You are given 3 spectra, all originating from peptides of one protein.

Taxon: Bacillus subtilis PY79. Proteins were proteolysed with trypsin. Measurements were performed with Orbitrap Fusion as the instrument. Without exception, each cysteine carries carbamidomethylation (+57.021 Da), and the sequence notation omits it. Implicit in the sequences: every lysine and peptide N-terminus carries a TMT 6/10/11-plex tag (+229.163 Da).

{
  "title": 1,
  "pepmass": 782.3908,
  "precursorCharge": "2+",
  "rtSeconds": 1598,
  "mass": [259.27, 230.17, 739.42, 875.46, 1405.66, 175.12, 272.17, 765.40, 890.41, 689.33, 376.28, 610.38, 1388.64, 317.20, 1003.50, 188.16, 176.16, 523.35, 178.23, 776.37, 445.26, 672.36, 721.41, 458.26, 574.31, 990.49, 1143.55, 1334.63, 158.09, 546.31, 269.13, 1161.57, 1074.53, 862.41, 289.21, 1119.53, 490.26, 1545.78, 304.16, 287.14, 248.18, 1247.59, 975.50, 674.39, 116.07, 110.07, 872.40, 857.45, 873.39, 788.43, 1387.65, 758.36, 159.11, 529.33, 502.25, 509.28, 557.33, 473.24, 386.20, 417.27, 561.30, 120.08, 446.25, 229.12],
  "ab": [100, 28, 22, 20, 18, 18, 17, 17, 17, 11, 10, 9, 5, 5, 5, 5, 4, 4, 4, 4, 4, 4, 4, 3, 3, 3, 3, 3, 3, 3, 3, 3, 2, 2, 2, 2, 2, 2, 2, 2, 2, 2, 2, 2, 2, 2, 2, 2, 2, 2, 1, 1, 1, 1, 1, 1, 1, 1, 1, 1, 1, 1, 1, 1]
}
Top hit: SQEDSNLASVER
Estimated confidence: 99%
Fragment annotation:
158.09,y1-NH3
175.12,y1
230.17,tag ion
287.14,y2-NH3
289.21,a1
304.16,y2
317.20,b1
386.20,y3-NH3
417.27,a2
445.26,b2
473.24,y4-NH3
490.26,y4
546.31,a3
561.30,y5
574.31,b3
674.39,y6
689.33,b4
758.36,b5-H2O
776.37,b5
788.43,y7
857.45,y8-H2O
862.41,a6
872.40,b6-H2O
873.39,b6-NH3
875.46,y8
890.41,b6
975.50,a7
990.49,y9
1003.50,b7
1074.53,b8
1119.53,y10
1143.55,b9-H2O
1161.57,b9
1247.59,y11

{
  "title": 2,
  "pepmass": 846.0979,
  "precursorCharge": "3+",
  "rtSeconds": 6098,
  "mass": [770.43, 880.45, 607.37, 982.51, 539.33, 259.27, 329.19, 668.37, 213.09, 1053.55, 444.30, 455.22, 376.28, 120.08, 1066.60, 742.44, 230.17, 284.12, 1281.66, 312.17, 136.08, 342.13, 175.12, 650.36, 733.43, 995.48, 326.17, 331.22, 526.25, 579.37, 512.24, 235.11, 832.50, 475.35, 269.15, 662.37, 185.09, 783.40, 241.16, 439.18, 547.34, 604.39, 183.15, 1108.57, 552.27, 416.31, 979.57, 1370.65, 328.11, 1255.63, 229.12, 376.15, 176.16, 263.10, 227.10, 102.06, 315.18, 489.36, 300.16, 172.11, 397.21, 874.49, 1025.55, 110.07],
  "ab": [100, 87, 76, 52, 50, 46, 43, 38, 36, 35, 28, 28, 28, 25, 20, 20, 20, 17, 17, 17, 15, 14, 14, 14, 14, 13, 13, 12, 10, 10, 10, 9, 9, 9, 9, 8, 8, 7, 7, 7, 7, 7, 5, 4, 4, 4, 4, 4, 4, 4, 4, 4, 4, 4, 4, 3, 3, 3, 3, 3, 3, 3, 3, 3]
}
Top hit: TLYYPDAIDFLDPDEPIPGR
Estimated confidence: 99%
Fragment annotation:
102.06,Imm-E
120.08,Imm-F
136.08,Imm-Y
175.12,y1
185.09,PD-CO internal
213.09,PD internal
227.10,EP internal
229.12,ID internal
230.17,tag ion
235.11,DF-CO internal
263.10,DF internal
284.12,PDA internal
300.16,DAI internal
312.17,y3-NH3
326.17,LDP internal
328.11,DPD internal
329.19,y3
331.22,b1
342.13,PDE internal
376.15,YPD internal
397.21,PDAI internal
416.31,a2
439.18,PDEP internal
444.30,b2
455.22,DEPI internal
512.24,PDAID internal
539.33,y5
552.27,PDEPI internal
579.37,a3
607.37,b3
650.36,y6-H2O
668.37,y6
742.44,a4
770.43,b4
783.40,y7
880.45,y8
982.51,b6
995.48,y9
1025.55,a7
1053.55,b7
1108.57,y10
1255.63,y11
1281.66,b9
1370.65,y12

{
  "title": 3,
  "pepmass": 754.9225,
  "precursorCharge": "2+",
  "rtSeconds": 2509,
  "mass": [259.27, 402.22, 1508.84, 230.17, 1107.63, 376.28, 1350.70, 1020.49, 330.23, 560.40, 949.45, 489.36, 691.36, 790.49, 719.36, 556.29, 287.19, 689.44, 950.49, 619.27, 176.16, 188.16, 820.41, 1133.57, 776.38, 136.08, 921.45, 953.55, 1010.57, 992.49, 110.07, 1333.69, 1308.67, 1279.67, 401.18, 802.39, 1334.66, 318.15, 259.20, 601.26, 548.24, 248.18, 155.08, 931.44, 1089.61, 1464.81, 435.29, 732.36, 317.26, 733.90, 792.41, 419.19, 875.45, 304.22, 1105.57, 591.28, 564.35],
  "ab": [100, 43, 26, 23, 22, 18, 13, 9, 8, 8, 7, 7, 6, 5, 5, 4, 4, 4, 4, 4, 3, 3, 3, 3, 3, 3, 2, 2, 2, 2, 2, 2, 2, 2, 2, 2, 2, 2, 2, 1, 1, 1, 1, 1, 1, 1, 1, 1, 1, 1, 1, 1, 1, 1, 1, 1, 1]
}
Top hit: GDPGYTEAIK
Estimated confidence: 99%
Fragment annotation:
136.08,Imm-Y
155.08,PG internal
230.17,tag ion
259.20,a1
287.19,b1
318.15,PGY internal
376.28,y1
402.22,b2
419.19,PGYT internal
489.36,y2
548.24,PGYTE internal
556.29,b4
560.40,y3
619.27,PGYTEA internal
689.44,y4
691.36,a5
719.36,b5
790.49,y5
792.41,a6
802.39,b6-H2O
820.41,b6
921.45,a7
931.44,b7-H2O
949.45,b7
953.55,y6
992.49,a8
1010.57,y7
1020.49,b8
1089.61,y8-H2O
1105.57,a9
1107.63,y8
1133.57,b9
1508.84,parent

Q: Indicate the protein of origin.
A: Uncharacterized FAD-linked oxidoreductase YvdP (yvdP, O06997).

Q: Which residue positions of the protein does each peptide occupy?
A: GDPGYTEAIK (14-23), TLYYPDAIDFLDPDEPIPGR (282-301), SQEDSNLASVER (377-388).

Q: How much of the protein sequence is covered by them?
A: 9%, that is 42 of 447 residues.